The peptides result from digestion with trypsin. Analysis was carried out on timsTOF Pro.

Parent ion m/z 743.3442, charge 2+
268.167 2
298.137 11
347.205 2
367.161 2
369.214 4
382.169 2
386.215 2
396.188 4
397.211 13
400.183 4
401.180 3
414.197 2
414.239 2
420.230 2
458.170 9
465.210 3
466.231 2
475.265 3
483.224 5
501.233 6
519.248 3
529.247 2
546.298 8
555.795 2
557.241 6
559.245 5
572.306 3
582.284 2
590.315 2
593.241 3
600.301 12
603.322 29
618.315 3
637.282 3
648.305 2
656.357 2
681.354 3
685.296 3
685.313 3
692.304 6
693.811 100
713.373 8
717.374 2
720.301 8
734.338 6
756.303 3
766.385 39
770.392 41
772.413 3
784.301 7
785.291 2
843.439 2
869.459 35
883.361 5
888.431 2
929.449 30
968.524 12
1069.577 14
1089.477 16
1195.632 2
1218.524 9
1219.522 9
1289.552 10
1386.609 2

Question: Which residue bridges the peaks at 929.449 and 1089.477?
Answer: The match is cysteine (C) with carbamidomethylation: gap 160.028, residue mass 160.031.

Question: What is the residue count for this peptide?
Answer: 13 residues long.

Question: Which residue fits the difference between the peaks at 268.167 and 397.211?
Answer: The peaks are 129.044 apart, matching glutamate (E) with residue mass 129.043.

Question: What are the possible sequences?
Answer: VPAEC[Carbamidomethyl]YYGAQTAR 0.99

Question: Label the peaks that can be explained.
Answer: y(3) 347.205, y(4) 475.265, y(5) 546.298, y(6) 603.322, y(7) 766.385, y(8) 929.449, y(9) 1089.477, y(10) 1218.524, y(11) 1289.552, y(12) 1386.609, y(12) 2+ 693.811, b(3) 268.167, b(4) 397.211, b(5) 557.241, b(6) 720.301, b(7) 883.361, y(12)-NH3 2+ 685.296, a(4) 369.214, a(5) 529.247, a(6) 692.304, p-H2O 2+ 734.338, PAEC[Carbamidomethyl] internal 458.170, PAEC[Carbamidomethyl]YY internal 784.301, y(10) iso1 1219.522

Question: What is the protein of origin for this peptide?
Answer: fumarate hydratase (OXD698_LOCUS36123, A0A819VUF0, Adineta steineri), residues 23 to 35 (shared; other genes: 5).

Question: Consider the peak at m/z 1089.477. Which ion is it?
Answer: The ion y(9) gives the peak at m/z 1089.477; it corresponds to the last 9 residues (CYYGAQTAR), charge 1+.

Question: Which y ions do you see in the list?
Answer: y3, y4, y5, y6, y7, y8, y9, y10, y11 and y12.

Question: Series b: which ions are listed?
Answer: b3, b4, b5, b6 and b7.